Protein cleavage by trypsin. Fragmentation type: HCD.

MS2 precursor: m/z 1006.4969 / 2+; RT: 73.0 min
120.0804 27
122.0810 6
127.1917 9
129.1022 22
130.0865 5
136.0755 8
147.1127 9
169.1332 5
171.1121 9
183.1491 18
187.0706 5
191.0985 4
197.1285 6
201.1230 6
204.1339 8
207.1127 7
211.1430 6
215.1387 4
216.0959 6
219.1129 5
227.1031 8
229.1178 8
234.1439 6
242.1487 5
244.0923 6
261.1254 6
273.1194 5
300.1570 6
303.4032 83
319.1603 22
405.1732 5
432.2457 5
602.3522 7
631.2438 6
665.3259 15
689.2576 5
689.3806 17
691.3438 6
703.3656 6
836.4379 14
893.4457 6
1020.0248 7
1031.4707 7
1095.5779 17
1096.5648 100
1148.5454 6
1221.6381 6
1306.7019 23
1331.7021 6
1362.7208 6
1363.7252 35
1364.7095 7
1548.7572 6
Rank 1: SFDNGGAGPIPYFSGIIN(deam)GK (high)
Calculated mass: 2010.9687 Da; Precursor mass error: +5.2 ppm; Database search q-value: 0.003; Order not shown by the fragments: S1-A7, P9-I10, P11-F13, G15-I16
Assignments:
| m/z | ion |
|---|---|
| 120.0804 | F immonium |
| 129.1022 | y1-H2O |
| 130.0865 | y1-NH3 |
| 136.0755 | Y immonium |
| 147.1127 | y1 |
| 171.1121 | internal GI |
| 183.1491 | internal PI-CO |
| 201.1230 | internal IN(deam)-CO |
| 204.1339 | y2 |
| 207.1127 | a2 |
| 211.1430 | internal PI |
| 229.1178 | internal IN(deam) |
| 261.1254 | internal PY |
| 319.1603 | y3 |
| 432.2457 | y4 |
| 602.3522 | y6 |
| 631.2438 | b7-H2O |
| 665.3259 | internal PYFSGI |
| 689.2576 | b8-NH3 |
| 689.3806 | y7 |
| 1096.5648 | y10 |
| 1306.7019 | y12 |
| 1363.7252 | y13 |